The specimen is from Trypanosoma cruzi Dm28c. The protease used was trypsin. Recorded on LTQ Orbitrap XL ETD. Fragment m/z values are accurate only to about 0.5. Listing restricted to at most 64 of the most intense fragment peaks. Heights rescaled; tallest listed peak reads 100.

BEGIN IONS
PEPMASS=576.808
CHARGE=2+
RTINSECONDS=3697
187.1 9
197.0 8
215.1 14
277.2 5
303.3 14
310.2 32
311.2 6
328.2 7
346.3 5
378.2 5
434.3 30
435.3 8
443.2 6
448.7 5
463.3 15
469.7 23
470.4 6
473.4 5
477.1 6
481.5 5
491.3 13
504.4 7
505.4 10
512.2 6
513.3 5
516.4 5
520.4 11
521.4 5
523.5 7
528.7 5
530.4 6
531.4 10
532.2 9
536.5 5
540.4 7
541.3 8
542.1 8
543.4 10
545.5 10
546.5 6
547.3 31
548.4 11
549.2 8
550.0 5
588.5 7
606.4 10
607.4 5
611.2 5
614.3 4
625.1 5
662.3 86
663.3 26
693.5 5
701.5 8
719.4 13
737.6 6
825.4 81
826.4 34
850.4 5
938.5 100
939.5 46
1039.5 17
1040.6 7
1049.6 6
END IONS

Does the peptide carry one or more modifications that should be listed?
No modification to report.

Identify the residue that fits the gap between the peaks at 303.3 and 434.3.
The gap comes to 131.0. The residue that fits is methionine (M), residue mass 131.0.

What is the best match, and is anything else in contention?
ITLYDLMQR (very strong)

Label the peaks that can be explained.
187.1,a2
215.1,b2
303.3,y2
310.2,b3-18
328.2,b3
434.3,y3
435.3,y3 isotope
463.3,a4
469.7,y7^2
473.4,b4-18
491.3,b4
520.4,y8^2
530.4,y4-17
547.3,y4
548.4,y4 isotope
606.4,b5
607.4,b5 isotope
662.3,y5
663.3,y5 isotope
701.5,b6-18
719.4,b6
825.4,y6
826.4,y6 isotope
850.4,b7
938.5,y7
939.5,y7 isotope
1039.5,y8
1040.6,y8 isotope

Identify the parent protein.
Multifunctional fusion protein (TCDM_06752, V5BG46), residues 44 to 52.

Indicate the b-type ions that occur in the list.
b2, b3, b4, b5, b6 and b7.

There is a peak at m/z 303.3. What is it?
What appears at m/z 303.3 is y2, namely the last 2 residues (QR), charge 1+.

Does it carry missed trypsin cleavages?
Missed sites: 0.